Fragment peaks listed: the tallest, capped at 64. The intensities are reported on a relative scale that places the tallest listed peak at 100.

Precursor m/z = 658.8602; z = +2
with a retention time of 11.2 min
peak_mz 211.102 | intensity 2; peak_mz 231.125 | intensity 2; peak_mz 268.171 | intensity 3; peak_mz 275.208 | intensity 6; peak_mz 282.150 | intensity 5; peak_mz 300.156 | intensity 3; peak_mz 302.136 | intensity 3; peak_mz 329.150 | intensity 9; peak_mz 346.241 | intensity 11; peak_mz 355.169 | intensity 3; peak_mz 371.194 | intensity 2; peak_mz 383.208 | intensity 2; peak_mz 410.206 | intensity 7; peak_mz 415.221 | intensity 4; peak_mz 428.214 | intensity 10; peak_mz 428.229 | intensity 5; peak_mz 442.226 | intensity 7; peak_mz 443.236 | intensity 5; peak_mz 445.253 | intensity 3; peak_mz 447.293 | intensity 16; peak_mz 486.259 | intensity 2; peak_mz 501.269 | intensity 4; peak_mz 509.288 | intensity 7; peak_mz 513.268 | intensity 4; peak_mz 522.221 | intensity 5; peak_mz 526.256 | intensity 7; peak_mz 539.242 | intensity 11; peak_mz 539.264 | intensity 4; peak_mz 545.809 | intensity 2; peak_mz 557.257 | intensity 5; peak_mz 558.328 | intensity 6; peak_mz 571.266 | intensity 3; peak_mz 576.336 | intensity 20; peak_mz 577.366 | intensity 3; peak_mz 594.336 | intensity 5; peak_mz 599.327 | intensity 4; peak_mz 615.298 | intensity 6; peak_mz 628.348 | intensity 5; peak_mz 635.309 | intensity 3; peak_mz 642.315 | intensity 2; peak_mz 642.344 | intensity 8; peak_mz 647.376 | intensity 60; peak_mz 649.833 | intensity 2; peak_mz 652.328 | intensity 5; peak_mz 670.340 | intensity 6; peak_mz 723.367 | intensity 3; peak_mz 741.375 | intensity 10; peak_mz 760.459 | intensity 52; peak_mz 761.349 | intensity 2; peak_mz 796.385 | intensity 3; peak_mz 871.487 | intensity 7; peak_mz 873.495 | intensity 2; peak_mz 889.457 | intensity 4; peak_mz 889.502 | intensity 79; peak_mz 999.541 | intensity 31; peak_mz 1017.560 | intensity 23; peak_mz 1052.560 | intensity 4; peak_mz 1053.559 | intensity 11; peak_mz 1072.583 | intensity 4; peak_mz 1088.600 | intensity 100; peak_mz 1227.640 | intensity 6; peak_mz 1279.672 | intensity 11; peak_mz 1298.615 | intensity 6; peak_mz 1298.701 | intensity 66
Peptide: EVAQELAETAKK - 99%
PTMs: none
Monoisotopic mass: 1315.6983 Da
Precursor mass error: +5.7 ppm
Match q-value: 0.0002
From protein: Fructose-bisphosphate aldolase 2 (ALDO2, P49577)
Protein's organism: Plasmodium berghei
Measured neutral mass: 1315.706 Da
Stretches of unproven order: none
Matched peaks:
ion	m/z
y2	275.208
b3	300.156
AET internal	302.136
y3	346.241
QEL internal	371.194
b4-H2O	410.206
LAET internal	415.221
b4	428.214
y8 2+	445.253
y4	447.293
y9 2+	509.288
b5-H2O	539.242
b5	557.257
y5-H2O	558.328
y5	576.336
y11 2+	594.336
a6	642.344
y6	647.376
b6-H2O	652.328
b6	670.340
b7-H2O	723.367
b7	741.375
y7	760.459
y8-H2O	871.487
y8	889.502
y9-H2O	999.541
y9	1017.560
y10	1088.600

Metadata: The sample was digested using trypsin. Analysis was carried out on timsTOF Pro.